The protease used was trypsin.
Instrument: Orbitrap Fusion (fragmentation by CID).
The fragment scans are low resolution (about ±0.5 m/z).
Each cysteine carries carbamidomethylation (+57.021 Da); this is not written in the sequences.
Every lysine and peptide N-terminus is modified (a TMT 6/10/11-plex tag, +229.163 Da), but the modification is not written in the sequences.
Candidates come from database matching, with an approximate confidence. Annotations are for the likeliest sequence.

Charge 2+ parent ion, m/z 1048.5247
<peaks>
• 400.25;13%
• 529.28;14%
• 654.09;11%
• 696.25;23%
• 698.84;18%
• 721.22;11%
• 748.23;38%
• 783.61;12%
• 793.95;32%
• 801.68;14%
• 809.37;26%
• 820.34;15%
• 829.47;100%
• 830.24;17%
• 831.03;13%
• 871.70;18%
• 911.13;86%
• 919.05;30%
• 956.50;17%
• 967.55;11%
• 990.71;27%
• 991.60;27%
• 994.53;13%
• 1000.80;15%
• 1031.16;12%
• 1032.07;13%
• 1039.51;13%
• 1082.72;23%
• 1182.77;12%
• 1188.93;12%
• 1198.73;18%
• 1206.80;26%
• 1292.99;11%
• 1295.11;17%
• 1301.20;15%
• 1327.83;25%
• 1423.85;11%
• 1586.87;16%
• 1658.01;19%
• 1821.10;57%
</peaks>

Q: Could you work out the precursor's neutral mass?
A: First m/z − 1.00728, then × 2: 2095.035 Da.

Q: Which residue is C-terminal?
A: P, proline.

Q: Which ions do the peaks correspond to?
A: 400.25 is b2 | 696.25 is b6 | 809.37 is b7 | 956.50 is b8 | 1198.73 is b10 | 1327.83 is b11 | 1586.87 is b13 | 1658.01 is b14 | 1821.10 is b15 | 1039.51 is prec-H2O²⁺

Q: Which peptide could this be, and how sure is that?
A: GLPAGAIFEIECVAYCP (99%)

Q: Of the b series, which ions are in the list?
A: b2, b6, b7, b8, b10, b11, b13, b14 and b15.

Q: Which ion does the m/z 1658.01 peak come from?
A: m/z 1658.01 = b14; the first 14 residues (GLPAGAIFEIECVA), charge 1+.